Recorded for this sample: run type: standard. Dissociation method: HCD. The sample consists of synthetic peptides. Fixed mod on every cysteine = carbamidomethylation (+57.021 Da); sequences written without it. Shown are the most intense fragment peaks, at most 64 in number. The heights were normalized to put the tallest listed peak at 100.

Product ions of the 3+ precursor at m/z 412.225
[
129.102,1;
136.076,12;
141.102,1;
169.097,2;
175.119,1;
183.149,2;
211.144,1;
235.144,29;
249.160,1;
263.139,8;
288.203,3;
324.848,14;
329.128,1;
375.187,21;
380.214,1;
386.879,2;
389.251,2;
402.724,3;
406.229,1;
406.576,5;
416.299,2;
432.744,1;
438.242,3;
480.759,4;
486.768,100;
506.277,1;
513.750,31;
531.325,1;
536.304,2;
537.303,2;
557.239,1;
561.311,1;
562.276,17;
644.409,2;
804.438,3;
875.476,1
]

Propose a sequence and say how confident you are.
YVPACLDKLR
Chance of being right: 99%

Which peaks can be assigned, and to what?
ion	m/z
y8(2+)	486.768
a2	235.144
y8(3+)	324.848
Imm-Y	136.076
b2	263.139
y6	804.438
y2	288.203
y6(2+)	402.724
y7(2+)	438.242
y3	416.299
y9(2+)	536.304
y5	644.409
int(PA)	169.097
y7	875.476
y4	531.325
int(PAC)	329.128
int(PACLD)	557.239
int(PA-CO)	141.102
y1	175.119